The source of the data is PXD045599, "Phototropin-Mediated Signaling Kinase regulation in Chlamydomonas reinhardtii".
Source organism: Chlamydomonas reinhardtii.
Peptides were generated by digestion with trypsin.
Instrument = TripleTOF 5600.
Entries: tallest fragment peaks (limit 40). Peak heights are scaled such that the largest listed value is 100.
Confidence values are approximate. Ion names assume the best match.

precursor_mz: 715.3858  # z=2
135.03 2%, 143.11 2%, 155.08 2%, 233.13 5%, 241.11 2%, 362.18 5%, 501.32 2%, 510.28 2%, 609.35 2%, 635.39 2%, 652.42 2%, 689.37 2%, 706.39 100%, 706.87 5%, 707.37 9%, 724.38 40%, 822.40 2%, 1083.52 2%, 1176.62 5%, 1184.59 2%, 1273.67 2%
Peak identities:
| m/z | ion |
|---|---|
| 362.18 | int. PYT |
| 510.28 | b5 |
| 609.35 | b6 |
| 689.37 | y6-NH3 |
| 706.39 | y6 |
| 706.87 | prec-NH3++ |
| 724.38 | b7 |
| 1176.62 | y11 |
| 1184.59 | b11 |
| 1273.67 | y12 |
Rank 1: RPAANVDPYTVAR
How sure: 99%
Modified residues: none
Molecular formula: C62H100N20O19
Share of listed intensity explained: 82%
Cleavages seen: 6 of 12
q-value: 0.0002
Measured neutral mass: 1428.757 Da